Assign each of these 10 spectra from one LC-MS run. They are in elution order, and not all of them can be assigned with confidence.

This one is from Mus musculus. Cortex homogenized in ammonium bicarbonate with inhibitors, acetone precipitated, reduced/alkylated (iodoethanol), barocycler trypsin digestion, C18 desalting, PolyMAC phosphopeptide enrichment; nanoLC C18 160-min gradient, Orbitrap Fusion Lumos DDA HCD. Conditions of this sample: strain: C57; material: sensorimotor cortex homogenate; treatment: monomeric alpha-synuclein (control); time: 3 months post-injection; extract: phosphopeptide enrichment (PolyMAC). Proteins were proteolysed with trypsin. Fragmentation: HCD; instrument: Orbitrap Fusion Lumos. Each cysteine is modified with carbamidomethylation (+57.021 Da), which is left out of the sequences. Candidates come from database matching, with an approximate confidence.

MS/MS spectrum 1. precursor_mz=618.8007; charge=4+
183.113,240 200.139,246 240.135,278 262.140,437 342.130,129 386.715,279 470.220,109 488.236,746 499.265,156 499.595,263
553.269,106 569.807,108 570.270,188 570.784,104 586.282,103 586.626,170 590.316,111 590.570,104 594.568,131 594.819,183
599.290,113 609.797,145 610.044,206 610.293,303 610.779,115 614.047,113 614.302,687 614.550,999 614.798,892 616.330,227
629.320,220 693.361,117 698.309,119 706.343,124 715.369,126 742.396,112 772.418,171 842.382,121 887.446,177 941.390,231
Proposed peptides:
#1 QVEKN(deam)DEDQKIEQDGVKPEDK, moderate
#2 Q(deam)VEKNDEDQKIEQDGVKPEDK, very weak
#3 QVEKNDEDQ(deam)KIEQDGVKPEDK, very weak
These differ only in where the modification sits.
Identified fragments under the best match:
183.113,240[n/a] 200.139,246[a2] 240.135,278[n/a] 262.140,437[y2] 342.130,129[internal-PED] 386.715,279[y7^2] 470.220,109[y4-H2O] 488.236,746[y4] 499.265,156[n/a] 499.595,263[n/a]
553.269,106[n/a] 569.807,108[n/a] 570.270,188[n/a] 570.784,104[n/a] 586.282,103[n/a] 586.626,170[y15^3] 590.316,111[n/a] 590.570,104[n/a] 594.568,131[n/a] 594.819,183[n/a]
599.290,113[n/a] 609.797,145[n/a] 610.044,206[n/a] 610.293,303[n/a] 610.779,115[n/a] 614.047,113[n/a] 614.302,687[p-H2O^4] 614.550,999[p-NH3^4] 614.798,892[p-NH3^4 M+1] 616.330,227[y5]
629.320,220[y11^2] 693.361,117[y12^2] 698.309,119[n/a] 706.343,124[n/a] 715.369,126[n/a] 742.396,112[n/a] 772.418,171[y7] 842.382,121[n/a] 887.446,177[y8] 941.390,231[b8-H2O]

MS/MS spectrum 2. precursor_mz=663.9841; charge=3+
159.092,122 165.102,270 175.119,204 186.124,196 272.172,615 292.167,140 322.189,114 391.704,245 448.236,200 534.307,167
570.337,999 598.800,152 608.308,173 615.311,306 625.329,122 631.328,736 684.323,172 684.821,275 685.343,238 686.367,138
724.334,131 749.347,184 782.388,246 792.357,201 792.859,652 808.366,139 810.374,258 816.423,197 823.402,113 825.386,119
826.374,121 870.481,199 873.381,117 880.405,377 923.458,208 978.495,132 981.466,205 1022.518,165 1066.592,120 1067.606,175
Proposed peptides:
#1 S(ph)PTENVNTPVGKDPGLAGR via the M+1 peak, weak
Identified fragments:
159.092,122[n/a] 165.102,270[n/a] 175.119,204[y1] 186.124,196[n/a] 272.172,615[n/a] 292.167,140[n/a] 322.189,114[n/a] 391.704,245[n/a] 448.236,200[n/a] 534.307,167[n/a]
570.337,999[y6] 598.800,152[n/a] 608.308,173[n/a] 615.311,306[n/a] 625.329,122[n/a] 631.328,736[n/a] 684.323,172[n/a] 684.821,275[n/a] 685.343,238[n/a] 686.367,138[n/a]
724.334,131[b7-H3PO4] 749.347,184[n/a] 782.388,246[n/a] 792.357,201[n/a] 792.859,652[n/a] 808.366,139[n/a] 810.374,258[n/a] 816.423,197[n/a] 823.402,113[n/a] 825.386,119[b8-H3PO4]
826.374,121[n/a] 870.481,199[y9] 873.381,117[n/a] 880.405,377[n/a] 923.458,208[n/a] 978.495,132[n/a] 981.466,205[n/a] 1022.518,165[n/a] 1066.592,120[y11] 1067.606,175[n/a]

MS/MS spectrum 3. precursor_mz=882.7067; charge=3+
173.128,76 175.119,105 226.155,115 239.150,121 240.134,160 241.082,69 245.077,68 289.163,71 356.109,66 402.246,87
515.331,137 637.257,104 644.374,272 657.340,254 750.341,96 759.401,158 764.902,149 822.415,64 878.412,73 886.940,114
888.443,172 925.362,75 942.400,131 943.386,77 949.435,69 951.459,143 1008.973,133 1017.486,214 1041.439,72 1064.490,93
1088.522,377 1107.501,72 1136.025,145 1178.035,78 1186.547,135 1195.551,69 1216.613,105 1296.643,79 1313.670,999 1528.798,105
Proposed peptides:
#1 S(ph)LNPQKSGEEEDSGSAAQLGMCNR via the M+1 peak, weak
#2 SLNPQKSGEEEDS(ph)GSAAQLGMCNR via the M+1 peak, very weak
#3 SLNPQKS(ph)GEEEDSGSAAQLGMCNR via the M+1 peak, very weak
These differ only in where the modification sits.
Identified fragments under the best match:
173.128,76[n/a] 175.119,105[y1] 226.155,115[n/a] 239.150,121[n/a] 240.134,160[n/a] 241.082,69[n/a] 245.077,68[n/a] 289.163,71[y2] 356.109,66[n/a] 402.246,87[n/a]
515.331,137[n/a] 637.257,104[y5] 644.374,272[n/a] 657.340,254[n/a] 750.341,96[y6] 759.401,158[n/a] 764.902,149[n/a] 822.415,64[n/a] 878.412,73[n/a] 886.940,114[n/a]
888.443,172[n/a] 925.362,75[n/a] 942.400,131[n/a] 943.386,77[n/a] 949.435,69[y8] 951.459,143[n/a] 1008.973,133[n/a] 1017.486,214[n/a] 1041.439,72[n/a] 1064.490,93[n/a]
1088.522,377[n/a] 1107.501,72[y10] 1136.025,145[n/a] 1178.035,78[n/a] 1186.547,135[n/a] 1195.551,69[n/a] 1216.613,105[n/a] 1296.643,79[n/a] 1313.670,999[n/a] 1528.798,105[n/a]

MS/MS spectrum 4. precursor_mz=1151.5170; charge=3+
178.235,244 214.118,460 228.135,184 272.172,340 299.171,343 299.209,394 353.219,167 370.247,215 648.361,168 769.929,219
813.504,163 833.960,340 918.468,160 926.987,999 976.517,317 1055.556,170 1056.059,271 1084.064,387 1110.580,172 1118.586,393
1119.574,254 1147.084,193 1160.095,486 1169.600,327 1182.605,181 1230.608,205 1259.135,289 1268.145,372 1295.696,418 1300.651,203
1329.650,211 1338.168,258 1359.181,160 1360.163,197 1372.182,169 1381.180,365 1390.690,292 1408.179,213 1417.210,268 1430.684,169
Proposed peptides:
#1 VGGLAS(ph)GTGS(ph)ATS(ph)GGTVGEQSRPGAQEQLATKPR, very weak
#2 VGGLAS(ph)GT(ph)GSATS(ph)GGTVGEQSRPGAQEQLATKPR, very weak
#3 VGGLAS(ph)GTGSAT(ph)S(ph)GGTVGEQSRPGAQEQLATKPR, very weak
#4 VGGLASGT(ph)GS(ph)ATS(ph)GGTVGEQSRPGAQEQLATKPR, very weak
These differ only in where the modification sits.
Identified fragments under the best match:
178.235,244[n/a] 214.118,460[b3] 228.135,184[internal-GGL] 272.172,340[y2] 299.171,343[internal-GGLA] 299.209,394[n/a] 353.219,167[n/a] 370.247,215[n/a] 648.361,168[y12^2] 769.929,219[y14^2]
813.504,163[y7] 833.960,340[y15^2] 918.468,160[y17-NH3^2] 926.987,999[y17^2] 976.517,317[y18^2] 1055.556,170[y20^2] 1056.059,271[y20^2 M+1] 1084.064,387[y21^2] 1110.580,172[n/a] 1118.586,393[y22-H3PO4^2]
1119.574,254[n/a] 1147.084,193[n/a] 1160.095,486[n/a] 1169.600,327[n/a] 1182.605,181[n/a] 1230.608,205[n/a] 1259.135,289[n/a] 1268.145,372[n/a] 1295.696,418[y12] 1300.651,203[n/a]
1329.650,211[n/a] 1338.168,258[n/a] 1359.181,160[n/a] 1360.163,197[n/a] 1372.182,169[n/a] 1381.180,365[n/a] 1390.690,292[n/a] 1408.179,213[n/a] 1417.210,268[n/a] 1430.684,169[n/a]

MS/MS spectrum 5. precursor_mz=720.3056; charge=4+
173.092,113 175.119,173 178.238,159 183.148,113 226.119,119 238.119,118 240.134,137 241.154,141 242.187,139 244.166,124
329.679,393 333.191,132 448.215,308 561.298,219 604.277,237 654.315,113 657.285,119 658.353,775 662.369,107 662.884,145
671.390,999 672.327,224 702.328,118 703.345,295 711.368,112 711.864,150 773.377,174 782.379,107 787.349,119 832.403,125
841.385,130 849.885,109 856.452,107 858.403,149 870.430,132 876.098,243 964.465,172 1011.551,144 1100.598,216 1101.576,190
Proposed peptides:
#1 TAAPS(ph)PDRRDSAS(ph)PGAAS(ph)GLDPLDSAR, very weak
#2 TAAPS(ph)PDRRDS(ph)AS(ph)PGAASGLDPLDSAR, very weak
#3 T(ph)AAPS(ph)PDRRDSAS(ph)PGAASGLDPLDSAR, very weak
#4 TAAPSPDRRDS(ph)AS(ph)PGAAS(ph)GLDPLDSAR, very weak
These differ only in where the modification sits.
Identified fragments under the best match:
173.092,113[b2] 175.119,173[y1] 178.238,159[n/a] 183.148,113[n/a] 226.119,119[b3-H2O] 238.119,118[n/a] 240.134,137[internal-AAP] 241.154,141[n/a] 242.187,139[n/a] 244.166,124[n/a]
329.679,393[y6^2] 333.191,132[y3] 448.215,308[y4] 561.298,219[y5] 604.277,237[n/a] 654.315,113[n/a] 657.285,119[n/a] 658.353,775[y6] 662.369,107[n/a] 662.884,145[n/a]
671.390,999[n/a] 672.327,224[n/a] 702.328,118[n/a] 703.345,295[n/a] 711.368,112[n/a] 711.864,150[n/a] 773.377,174[y7] 782.379,107[n/a] 787.349,119[n/a] 832.403,125[n/a]
841.385,130[n/a] 849.885,109[n/a] 856.452,107[n/a] 858.403,149[n/a] 870.430,132[n/a] 876.098,243[n/a] 964.465,172[n/a] 1011.551,144[n/a] 1100.598,216[n/a] 1101.576,190[n/a]

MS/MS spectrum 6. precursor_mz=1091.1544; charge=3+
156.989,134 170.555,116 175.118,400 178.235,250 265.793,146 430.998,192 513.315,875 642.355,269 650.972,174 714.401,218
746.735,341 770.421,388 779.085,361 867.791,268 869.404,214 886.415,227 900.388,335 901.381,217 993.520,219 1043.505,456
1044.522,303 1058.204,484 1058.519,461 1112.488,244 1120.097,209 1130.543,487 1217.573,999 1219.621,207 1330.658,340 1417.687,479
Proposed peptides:
#1 GDADTRTNS(ph)PDLDSQSLSLSSGTDQEPLQR via the M+1 peak, weak
#2 GDADT(ph)RTNSPDLDSQSLSLSSGTDQEPLQR via the M+1 peak, very weak
#3 GDADTRT(ph)NSPDLDSQSLSLSSGTDQEPLQR via the M+1 peak, very weak
These differ only in where the modification sits.
Identified fragments under the best match:
156.989,134[n/a] 170.555,116[n/a] 175.118,400[y1] 178.235,250[n/a] 265.793,146[n/a] 430.998,192[n/a] 513.315,875[y4] 642.355,269[y5] 650.972,174[n/a] 714.401,218[n/a]
746.735,341[n/a] 770.421,388[y6] 779.085,361[n/a] 867.791,268[n/a] 869.404,214[n/a] 886.415,227[n/a] 900.388,335[n/a] 901.381,217[n/a] 993.520,219[n/a] 1043.505,456[y9]
1044.522,303[n/a] 1058.204,484[n/a] 1058.519,461[n/a] 1112.488,244[n/a] 1120.097,209[n/a] 1130.543,487[y10] 1217.573,999[y11] 1219.621,207[n/a] 1330.658,340[y12] 1417.687,479[y13]

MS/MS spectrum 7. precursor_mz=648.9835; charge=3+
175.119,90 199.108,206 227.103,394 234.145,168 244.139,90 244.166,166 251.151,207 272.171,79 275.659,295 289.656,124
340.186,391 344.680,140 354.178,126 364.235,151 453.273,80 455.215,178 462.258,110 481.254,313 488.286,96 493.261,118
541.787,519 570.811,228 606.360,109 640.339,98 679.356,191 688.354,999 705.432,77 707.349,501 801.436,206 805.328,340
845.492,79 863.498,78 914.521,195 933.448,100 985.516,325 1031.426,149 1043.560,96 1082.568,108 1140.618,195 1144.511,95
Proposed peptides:
#1 SRPAS(ph)PEPELLPELDSK, strong
Modifications: phosphorylation on S5
Calculated mass: 1943.9241 Da
Precursor error: +2.3 ppm
Matched intensity: 66%
Identified fragments:
175.119,90[n/a] 199.108,206[internal-PE-CO] 227.103,394[internal-PE] 234.145,168[y2] 244.139,90[b2] 244.166,166[n/a] 251.151,207[n/a] 272.171,79[n/a] 275.659,295[n/a] 289.656,124[b6-H3PO4^2]
340.186,391[internal-PEL] 344.680,140[y6^2] 354.178,126[b7-H3PO4^2] 364.235,151[n/a] 453.273,80[internal-PELL] 455.215,178[internal-PELD] 462.258,110[y4] 481.254,313[b5-H3PO4] 488.286,96[n/a] 493.261,118[n/a]
541.787,519[n/a] 570.811,228[y10^2] 606.360,109[n/a] 640.339,98[n/a] 679.356,191[n/a] 688.354,999[y6] 705.432,77[n/a] 707.349,501[b7-H3PO4] 801.436,206[y7] 805.328,340[b7]
845.492,79[n/a] 863.498,78[n/a] 914.521,195[y8] 933.448,100[b9-H3PO4] 985.516,325[n/a] 1031.426,149[b9] 1043.560,96[y9] 1082.568,108[n/a] 1140.618,195[y10] 1144.511,95[b10]

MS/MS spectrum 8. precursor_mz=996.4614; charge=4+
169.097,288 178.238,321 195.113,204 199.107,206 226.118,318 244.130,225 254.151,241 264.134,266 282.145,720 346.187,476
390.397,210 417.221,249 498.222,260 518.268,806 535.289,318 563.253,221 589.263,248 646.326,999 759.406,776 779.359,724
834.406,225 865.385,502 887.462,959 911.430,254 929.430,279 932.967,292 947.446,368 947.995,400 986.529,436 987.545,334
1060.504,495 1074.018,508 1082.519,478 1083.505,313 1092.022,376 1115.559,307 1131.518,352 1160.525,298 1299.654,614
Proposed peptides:
#1 QYLNSPPSPGVEDPAPAPPS(ph)PGVCTSPSEVQLQTAGGGR via the M+1 peak, weak
#2 QYLNSPPSPGVEDPAPAPPSPGVCTS(ph)PSEVQLQTAGGGR via the M+1 peak, very weak
These differ only in where the modification sits.
Identified fragments under the best match:
169.097,288[internal-PA] 178.238,321[n/a] 195.113,204[internal-PP] 199.107,206[n/a] 226.118,318[n/a] 244.130,225[n/a] 254.151,241[internal-PGV] 264.134,266[a2] 282.145,720[internal-SPP] 346.187,476[y4]
390.397,210[n/a] 417.221,249[y5] 498.222,260[n/a] 518.268,806[y6] 535.289,318[internal-PPSPGV] 563.253,221[n/a] 589.263,248[b5-NH3] 646.326,999[y7] 759.406,776[y8] 779.359,724[n/a]
834.406,225[n/a] 865.385,502[n/a] 887.462,959[y9] 911.430,254[n/a] 929.430,279[n/a] 932.967,292[n/a] 947.446,368[n/a] 947.995,400[n/a] 986.529,436[y10] 987.545,334[n/a]
1060.504,495[n/a] 1074.018,508[n/a] 1082.519,478[y22-H3PO4^2] 1083.505,313[n/a] 1092.022,376[n/a] 1115.559,307[y11] 1131.518,352[y22^2] 1160.525,298[n/a] 1299.654,614[y13]

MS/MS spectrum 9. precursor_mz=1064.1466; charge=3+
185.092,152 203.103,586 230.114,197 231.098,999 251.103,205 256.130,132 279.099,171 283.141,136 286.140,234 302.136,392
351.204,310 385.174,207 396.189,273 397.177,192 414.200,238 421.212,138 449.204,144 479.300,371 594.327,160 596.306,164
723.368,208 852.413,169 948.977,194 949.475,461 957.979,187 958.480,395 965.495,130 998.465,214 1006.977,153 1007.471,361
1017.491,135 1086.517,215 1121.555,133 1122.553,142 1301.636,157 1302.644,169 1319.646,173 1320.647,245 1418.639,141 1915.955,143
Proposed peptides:
#1 TEATQGLDYVPSAGTIS(ph)PTSS(ph)LEEDKGFK via the M+2 peak, very weak
#2 TEATQGLDYVPSAGTIS(ph)PTS(ph)SLEEDKGFK via the M+2 peak, very weak
#3 TEATQGLDYVPSAGTIS(ph)PT(ph)SSLEEDKGFK via the M+2 peak, very weak
#4 TEATQGLDYVPS(ph)AGTISPTSS(ph)LEEDKGFK via the M+2 peak, very weak
These differ only in where the modification sits.
Identified fragments under the best match:
185.092,152[internal-PS] 203.103,586[a2] 230.114,197[internal-TQ] 231.098,999[b2] 251.103,205[internal-DY-CO] 256.130,132[internal-PSA] 279.099,171[internal-DY] 283.141,136[n/a] 286.140,234[internal-GLD] 302.136,392[b3]
351.204,310[y3] 385.174,207[b4-H2O] 396.189,273[n/a] 397.177,192[n/a] 414.200,238[internal-QGLD] 421.212,138[n/a] 449.204,144[internal-GLDY] 479.300,371[y4] 594.327,160[y5] 596.306,164[n/a]
723.368,208[y6] 852.413,169[y7] 948.977,194[n/a] 949.475,461[n/a] 957.979,187[n/a] 958.480,395[n/a] 965.495,130[y8] 998.465,214[n/a] 1006.977,153[y19-H3PO4^2] 1007.471,361[y19-H3PO4^2 M+1]
1017.491,135[n/a] 1086.517,215[n/a] 1121.555,133[y10-H3PO4] 1122.553,142[y10-H3PO4 M+1] 1301.636,157[n/a] 1302.644,169[n/a] 1319.646,173[y12-H3PO4] 1320.647,245[y12-H3PO4 M+1] 1418.639,141[n/a] 1915.955,143[n/a]

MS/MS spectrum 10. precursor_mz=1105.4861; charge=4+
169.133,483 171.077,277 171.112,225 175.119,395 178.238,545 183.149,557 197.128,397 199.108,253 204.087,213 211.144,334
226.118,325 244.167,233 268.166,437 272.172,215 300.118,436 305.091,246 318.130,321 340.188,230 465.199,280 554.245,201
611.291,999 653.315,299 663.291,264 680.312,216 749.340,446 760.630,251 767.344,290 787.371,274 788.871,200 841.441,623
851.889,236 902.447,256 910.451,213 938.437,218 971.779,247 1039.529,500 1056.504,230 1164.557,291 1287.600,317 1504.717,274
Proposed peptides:
#1 TSEFPTPLFSGPLEPVACGSVISEGS(ph)PLTEQEESS(ph)PSHDR via the M+1 peak, very weak
#2 TSEFPTPLFSGPLEPVACGS(ph)VISEGSPLTEQEESS(ph)PSHDR via the M+1 peak, very weak
#3 TSEFPTPLFSGPLEPVACGSVIS(ph)EGSPLTEQEESS(ph)PSHDR via the M+1 peak, very weak
These differ only in where the modification sits.
Identified fragments under the best match:
169.133,483[n/a] 171.077,277[b2-H2O] 171.112,225[n/a] 175.119,395[y1] 178.238,545[n/a] 183.149,557[n/a] 197.128,397[n/a] 199.108,253[n/a] 204.087,213[n/a] 211.144,334[n/a]
226.118,325[n/a] 244.167,233[n/a] 268.166,437[internal-GPL] 272.172,215[n/a] 300.118,436[b3-H2O] 305.091,246[internal-CGS] 318.130,321[b3] 340.188,230[internal-PLE] 465.199,280[b4] 554.245,201[n/a]
611.291,999[y5] 653.315,299[n/a] 663.291,264[n/a] 680.312,216[y6-H3PO4] 749.340,446[n/a] 760.630,251[n/a] 767.344,290[y7-H3PO4] 787.371,274[n/a] 788.871,200[n/a] 841.441,623[n/a]
851.889,236[n/a] 902.447,256[n/a] 910.451,213[n/a] 938.437,218[n/a] 971.779,247[n/a] 1039.529,500[n/a] 1056.504,230[n/a] 1164.557,291[b11] 1287.600,317[n/a] 1504.717,274[n/a]